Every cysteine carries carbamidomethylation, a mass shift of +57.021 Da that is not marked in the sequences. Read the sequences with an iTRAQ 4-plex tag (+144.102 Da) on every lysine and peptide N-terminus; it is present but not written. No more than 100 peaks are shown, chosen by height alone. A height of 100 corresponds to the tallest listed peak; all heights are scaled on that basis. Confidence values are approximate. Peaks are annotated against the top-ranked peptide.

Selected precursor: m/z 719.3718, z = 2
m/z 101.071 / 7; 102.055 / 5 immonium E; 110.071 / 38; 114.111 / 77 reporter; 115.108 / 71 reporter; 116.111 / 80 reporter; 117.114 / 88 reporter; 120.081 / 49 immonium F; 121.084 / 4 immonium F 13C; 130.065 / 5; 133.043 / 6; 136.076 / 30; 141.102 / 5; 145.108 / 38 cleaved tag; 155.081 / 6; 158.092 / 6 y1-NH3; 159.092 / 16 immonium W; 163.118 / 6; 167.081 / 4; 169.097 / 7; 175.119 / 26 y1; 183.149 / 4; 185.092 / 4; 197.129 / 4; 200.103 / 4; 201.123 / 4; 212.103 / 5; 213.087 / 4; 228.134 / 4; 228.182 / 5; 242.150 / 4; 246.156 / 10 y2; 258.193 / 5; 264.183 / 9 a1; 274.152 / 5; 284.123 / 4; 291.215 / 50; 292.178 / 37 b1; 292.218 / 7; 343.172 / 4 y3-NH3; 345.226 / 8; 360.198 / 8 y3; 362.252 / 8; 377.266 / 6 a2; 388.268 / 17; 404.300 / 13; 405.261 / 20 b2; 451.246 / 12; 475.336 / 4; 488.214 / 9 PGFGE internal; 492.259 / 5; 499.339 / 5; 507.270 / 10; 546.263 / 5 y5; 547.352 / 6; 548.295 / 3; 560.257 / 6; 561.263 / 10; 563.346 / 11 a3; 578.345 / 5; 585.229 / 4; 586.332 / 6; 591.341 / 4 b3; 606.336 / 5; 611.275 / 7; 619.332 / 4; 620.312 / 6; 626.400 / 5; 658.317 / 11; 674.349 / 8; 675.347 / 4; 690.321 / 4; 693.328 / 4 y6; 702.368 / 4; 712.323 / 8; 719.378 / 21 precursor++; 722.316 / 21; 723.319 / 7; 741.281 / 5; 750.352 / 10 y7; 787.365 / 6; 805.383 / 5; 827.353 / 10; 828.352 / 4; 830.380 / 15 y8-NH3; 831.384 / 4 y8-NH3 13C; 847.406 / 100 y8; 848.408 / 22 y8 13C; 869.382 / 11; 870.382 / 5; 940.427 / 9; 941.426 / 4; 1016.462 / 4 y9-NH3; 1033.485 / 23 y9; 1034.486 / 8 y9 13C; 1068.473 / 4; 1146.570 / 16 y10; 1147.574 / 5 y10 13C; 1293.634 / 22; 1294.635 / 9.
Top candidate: FLWPGFGENAR
ID confidence: 99%
PTMs: only the fixed ones
Precursor mass error: -2.2 ppm
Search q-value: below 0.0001
Protein: Phosphoenolpyruvate carboxykinase [GTP], mitochondrial (Pck2, Q8BH04)
Position in protein: 543-553
Observed mass: 1436.729 Da

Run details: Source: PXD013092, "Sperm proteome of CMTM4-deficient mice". Sample origin: Mus musculus. Experimental condition: material: sperm; itraq mix: Cmtm4 knockout and wild type. Digested with trypsin. Spectrometer: Q Exactive.